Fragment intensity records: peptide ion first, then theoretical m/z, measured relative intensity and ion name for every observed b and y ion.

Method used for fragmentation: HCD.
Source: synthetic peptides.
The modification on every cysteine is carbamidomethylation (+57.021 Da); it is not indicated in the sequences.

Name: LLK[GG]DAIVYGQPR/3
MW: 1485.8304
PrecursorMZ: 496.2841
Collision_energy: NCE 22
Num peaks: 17
227.175 3 b(2)
272.172 6 y(2)
310.661 26 y(5)²⁺
360.195 13 y(6)²⁺
384.734 4 b(6)²⁺
400.230 6 y(3)
434.269 6 b(7)²⁺
457.252 54 y(4)
469.313 1 b(3)
515.800 2 b(8)²⁺
620.315 100 y(5)
630.838 8 y(10)²⁺
655.377 17 b(5)
687.380 3 y(11)²⁺
719.383 33 y(6)
768.461 68 b(6)
867.530 29 b(7)

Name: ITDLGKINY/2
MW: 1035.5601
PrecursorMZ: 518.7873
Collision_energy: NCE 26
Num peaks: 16
182.081 15 y(1)
215.139 46 b(2)
296.124 5 y(2)
330.166 21 b(3)
409.208 2 y(3)
428.250 2 b(8)²⁺
443.250 4 b(4)
462.245 6 y(8)²⁺
537.303 4 y(4)
594.325 39 y(5)
628.366 5 b(6)
707.409 27 y(6)
741.451 6 b(7)
822.436 100 y(7)
855.493 10 b(8)
923.483 56 y(8)

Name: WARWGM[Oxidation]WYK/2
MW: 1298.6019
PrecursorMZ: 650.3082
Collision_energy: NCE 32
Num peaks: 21
147.113 100 y(1)
258.124 8 b(2)
310.176 80 y(2)
322.149 10 y(4)²⁺
402.684 10 b(6)²⁺
414.225 22 b(3)
495.724 14 b(7)²⁺
496.255 15 y(3)
521.750 3 y(7)²⁺
557.269 7 y(8)²⁺
577.255 4 b(8)²⁺
600.304 5 b(4)
643.291 10 y(4)
657.326 12 b(5)
700.312 5 y(5)
804.361 52 b(6)
886.392 9 y(6)
990.440 54 b(7)
1042.493 5 y(7)
1113.530 4 y(8)
1153.504 28 b(8)

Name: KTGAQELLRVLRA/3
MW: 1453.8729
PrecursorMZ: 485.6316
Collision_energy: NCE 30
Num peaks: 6
230.150 2 b(2)
420.793 4 y(7)²⁺
549.343 4 y(9)²⁺
584.862 3 y(10)²⁺
613.372 53 y(11)²⁺
663.896 100 y(12)²⁺

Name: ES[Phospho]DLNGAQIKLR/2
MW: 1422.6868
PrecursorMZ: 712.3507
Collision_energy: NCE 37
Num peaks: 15
175.119 37 y(1)
288.203 27 y(2)
364.742 3 y(6)²⁺
393.253 9 y(7)²⁺
416.298 39 y(3)
450.275 11 y(8)²⁺
506.817 9 y(9)²⁺
529.382 30 y(4)
625.295 2 b(11)²⁺
657.441 43 y(5)
728.478 29 y(6)
785.499 100 y(7)
899.542 93 y(8)
1012.626 13 y(9)
1127.653 3 y(10)

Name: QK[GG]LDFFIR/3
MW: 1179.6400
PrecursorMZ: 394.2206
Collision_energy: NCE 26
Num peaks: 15
175.119 23 y(1)
186.106 1 b(2)²⁺
218.139 9 y(3)²⁺
288.203 81 y(2)
291.674 6 y(4)²⁺
300.161 1 b(4)²⁺
371.204 3 b(2)
435.271 100 y(3)
484.288 2 b(3)
526.798 1 y(7)²⁺
582.340 34 y(4)
599.315 4 b(4)
697.367 22 y(5)
746.383 4 b(5)
810.451 11 y(6)

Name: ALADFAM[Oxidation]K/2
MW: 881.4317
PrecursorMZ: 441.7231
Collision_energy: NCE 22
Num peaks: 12
147.113 1 y(1)
185.128 48 b(2)
256.166 5 b(3)
294.148 2 y(2)
349.663 4 y(6)²⁺
365.185 3 y(3)
371.193 2 b(4)
406.205 10 y(7)²⁺
512.254 9 y(4)
627.281 18 y(5)
698.318 100 y(6)
811.402 2 y(7)